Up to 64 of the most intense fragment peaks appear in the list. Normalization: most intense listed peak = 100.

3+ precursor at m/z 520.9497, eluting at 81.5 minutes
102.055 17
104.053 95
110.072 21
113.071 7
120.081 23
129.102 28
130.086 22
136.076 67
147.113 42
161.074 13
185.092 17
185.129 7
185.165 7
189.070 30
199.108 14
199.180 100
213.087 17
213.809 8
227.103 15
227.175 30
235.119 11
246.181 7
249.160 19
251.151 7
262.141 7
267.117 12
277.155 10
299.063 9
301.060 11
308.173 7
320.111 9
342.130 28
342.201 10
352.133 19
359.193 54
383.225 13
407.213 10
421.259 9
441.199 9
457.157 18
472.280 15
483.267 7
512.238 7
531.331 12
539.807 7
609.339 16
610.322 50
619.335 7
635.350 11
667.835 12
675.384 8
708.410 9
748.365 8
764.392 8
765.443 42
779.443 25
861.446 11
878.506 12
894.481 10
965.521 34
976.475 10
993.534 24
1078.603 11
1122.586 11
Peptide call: LLDPEDVAVHLPDK (0.99)
Elemental formula: C70H113N17O23; Calculated monoisotopic mass: 1559.8195 Da; Intensity explained: 49%; Cleavages seen: 12 of 13; Precursor neutral mass: 1559.827 Da
Identified fragments: y1 (147.113), y2 (262.141), y3 (359.193), y4 (472.280), y5 (609.339), y6 (708.410), y7 (779.443), y8 (878.506), y9 (993.534), y10 (1122.586), y11 2+ (610.322), y11 3+ (407.213), y12 2+ (667.835), b2 (227.175), b3 (342.201), y1-H2O (129.102), y1-NH3 (130.086), b7-H2O (764.392), a2 (199.180), int(AVH) (308.173), int(DPE) (342.130), int(AVHL) (421.259), int(PEDV) (441.199), int(DPED) (457.157), int(PEDVA) (512.238), imm(E) (102.055), imm(H) (110.072)

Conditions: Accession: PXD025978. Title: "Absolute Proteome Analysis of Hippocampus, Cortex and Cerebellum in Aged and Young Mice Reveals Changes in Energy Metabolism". Source organism: Mus musculus. Proteins were subjected to digestion with trypsin. The peptide ions were fragmented by HCD; the mass spectrometer was Q Exactive HF.